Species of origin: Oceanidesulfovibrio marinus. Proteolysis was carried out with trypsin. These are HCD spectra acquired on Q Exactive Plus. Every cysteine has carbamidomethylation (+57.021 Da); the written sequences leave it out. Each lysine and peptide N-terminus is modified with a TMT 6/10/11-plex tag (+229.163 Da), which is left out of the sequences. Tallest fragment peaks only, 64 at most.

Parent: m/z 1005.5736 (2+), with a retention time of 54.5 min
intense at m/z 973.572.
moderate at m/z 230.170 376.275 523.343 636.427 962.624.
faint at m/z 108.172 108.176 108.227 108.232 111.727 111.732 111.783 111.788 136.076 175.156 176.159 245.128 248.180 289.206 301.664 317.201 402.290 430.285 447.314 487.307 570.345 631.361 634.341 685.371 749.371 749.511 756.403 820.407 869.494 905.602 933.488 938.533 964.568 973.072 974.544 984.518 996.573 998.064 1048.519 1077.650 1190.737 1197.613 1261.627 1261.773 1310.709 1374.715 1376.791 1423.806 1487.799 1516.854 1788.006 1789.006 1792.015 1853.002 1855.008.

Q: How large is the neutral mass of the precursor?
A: The expression (m/z − 1.00728) × 2 evaluates to 2009.133 Da.

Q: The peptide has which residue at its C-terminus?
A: That is lysine (K).

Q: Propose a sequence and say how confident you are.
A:
1. SLGM(ox)DALDGGVILFK 0.99

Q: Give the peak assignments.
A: [(376.275, "y1"), (523.343, "y2"), (636.427, "y3"), (749.511, "y4"), (905.602, "y6"), (962.624, "y7"), (1077.650, "y8"), (1190.737, "y9"), (1261.773, "y10"), (1376.791, "y11"), (317.201, "b1"), (430.285, "b2"), (487.307, "b3"), (634.341, "b4"), (749.371, "b5"), (820.407, "b6"), (933.488, "b7"), (1048.519, "b8"), (1261.627, "b11"), (1374.715, "b12"), (1487.799, "b13"), (1516.854, "y13-CH4SO"), (570.345, "b4-CH4SO"), (685.371, "b5-CH4SO"), (756.403, "b6-CH4SO"), (869.494, "b7-CH4SO"), (984.518, "b8-CH4SO"), (1310.709, "b12-CH4SO"), (1423.806, "b13-CH4SO"), (289.206, "a1"), (402.290, "a2"), (973.572, "parent-CH4SO(2+)"), (996.573, "parent-H2O(2+)"), (230.170, "tag ion")]

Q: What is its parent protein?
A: UDP-N-acetylmuramoyl-tripeptide--D-alanyl-D-alanine ligase (murF, A0ABX6NGI0), residues 444 to 458.

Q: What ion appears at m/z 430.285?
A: That's b2 at m/z 430.285, in other words the first 2 residues (SL), charge 1+.

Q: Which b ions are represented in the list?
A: b1, b2, b3, b4, b5, b6, b7, b8, b11, b12 and b13.